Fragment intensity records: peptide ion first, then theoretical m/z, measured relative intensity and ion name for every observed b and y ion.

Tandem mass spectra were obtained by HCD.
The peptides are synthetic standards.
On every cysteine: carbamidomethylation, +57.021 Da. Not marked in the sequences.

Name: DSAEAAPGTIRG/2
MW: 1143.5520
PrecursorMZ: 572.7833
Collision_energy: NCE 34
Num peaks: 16
203.07 73 b2
232.14 15 y2
274.10 72 b3
300.68 81 y6^2
336.20 10 y7^2
345.22 20 y3
403.15 91 b4
446.27 11 y4
474.18 70 b5
503.29 40 y5
545.22 24 b6
600.35 999 y6
671.38 331 y7
742.42 359 y8
871.46 138 y9
942.50 38 y10

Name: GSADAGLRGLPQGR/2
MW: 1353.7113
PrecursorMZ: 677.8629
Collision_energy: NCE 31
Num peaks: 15
145.06 10 b2
175.12 99 y1
232.14 18 y2
331.12 32 b4
457.25 88 y4
477.29 30 y9^2
512.80 999 y10^2
562.30 27 b12^2
570.32 25 y11^2
570.34 25 y5
627.36 100 y6
728.37 29 b8
898.47 120 b10
1123.59 32 b12
1180.61 29 b13

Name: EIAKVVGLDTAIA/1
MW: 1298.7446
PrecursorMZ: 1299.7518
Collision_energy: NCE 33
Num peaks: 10
243.13 214 b2
314.17 218 b3
442.27 317 b4
541.33 999 b5
640.40 539 b6
697.42 132 b7
810.51 129 b8
925.54 116 b9
1097.62 177 b11
1210.70 157 b12